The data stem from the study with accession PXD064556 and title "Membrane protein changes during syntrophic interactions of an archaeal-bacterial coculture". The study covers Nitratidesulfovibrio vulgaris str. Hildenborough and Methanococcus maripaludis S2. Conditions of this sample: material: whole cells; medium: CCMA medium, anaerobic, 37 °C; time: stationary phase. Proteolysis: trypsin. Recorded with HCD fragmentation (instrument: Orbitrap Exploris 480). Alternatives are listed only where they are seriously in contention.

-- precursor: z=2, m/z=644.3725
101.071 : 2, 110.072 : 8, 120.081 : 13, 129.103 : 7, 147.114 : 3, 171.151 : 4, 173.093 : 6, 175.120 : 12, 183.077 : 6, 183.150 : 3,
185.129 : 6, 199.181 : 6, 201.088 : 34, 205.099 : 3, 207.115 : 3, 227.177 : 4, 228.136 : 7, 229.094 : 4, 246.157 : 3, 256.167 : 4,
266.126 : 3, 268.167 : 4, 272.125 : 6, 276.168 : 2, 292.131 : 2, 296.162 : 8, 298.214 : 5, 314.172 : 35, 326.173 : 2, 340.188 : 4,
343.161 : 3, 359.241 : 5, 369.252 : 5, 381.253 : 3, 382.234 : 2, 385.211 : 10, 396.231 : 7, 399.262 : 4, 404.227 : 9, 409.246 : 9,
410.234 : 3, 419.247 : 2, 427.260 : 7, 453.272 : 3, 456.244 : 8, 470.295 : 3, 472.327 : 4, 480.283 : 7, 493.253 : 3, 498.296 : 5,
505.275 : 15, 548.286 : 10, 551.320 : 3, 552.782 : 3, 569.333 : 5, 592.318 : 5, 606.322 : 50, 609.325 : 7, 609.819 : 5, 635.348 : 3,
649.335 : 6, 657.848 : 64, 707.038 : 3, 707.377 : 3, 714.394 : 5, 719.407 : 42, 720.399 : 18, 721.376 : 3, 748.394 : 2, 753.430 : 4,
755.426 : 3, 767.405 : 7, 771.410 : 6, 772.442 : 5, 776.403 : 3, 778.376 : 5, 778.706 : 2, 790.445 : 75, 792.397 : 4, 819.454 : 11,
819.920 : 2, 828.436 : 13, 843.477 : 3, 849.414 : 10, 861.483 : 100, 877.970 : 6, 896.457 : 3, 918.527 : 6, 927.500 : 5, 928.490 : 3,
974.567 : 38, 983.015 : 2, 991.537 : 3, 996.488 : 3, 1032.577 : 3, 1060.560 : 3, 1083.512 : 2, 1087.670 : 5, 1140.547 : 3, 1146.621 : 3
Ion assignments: 175.120 = y1+ +R | 276.168 = y2+ +T | 404.227 = y4+ +GA | 505.275 = y5+ +T | 606.322 = y6+ +T | 719.407 = y7+ +L | 790.445 = y8+ +A | 861.483 = y9+ +A | 974.567 = y10+ +L | 201.088 = b2+ +EA | 314.172 = b3+ +L | 427.260 = b4+ +L | 498.296 = b5+ +A | 569.333 = b6+ +A | 772.442 = y8-H2O+ | 843.477 = y9-H2O+ | 183.077 = b2-H2O+ | 296.162 = b3-H2O+ | 409.246 = b4-H2O+ | 480.283 = b5-H2O+ | 551.320 = b6-H2O+ | 173.093 = a2+ | 399.262 = a4+ | 185.129 = AL internal | 199.181 = LL-CO internal | 227.177 = LL internal | 256.167 = LAA internal | 298.214 = ALL internal | 369.252 = ALLA internal
Top hit: EALLAALTTGATR, probability 0.99
PTMs: none | Calculated mass: 1286.7194 Da | Bond coverage: 10 of 12 | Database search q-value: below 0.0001 | Protein's organism: Nitratidesulfovibrio vulgaris | Measured neutral mass: 1286.730 Da | Order not fixed by the main ion series: E1-A2, G10-A11
Likely interfering peptide: AGVVQHQVVNNLPLGRDIDEMLR, 4+, precursor 644.10. Ions: 228.136 = b3+ | 419.247 = y3+ | 548.286 = y4+ | 776.403 = y6+ | 819.454 = b8+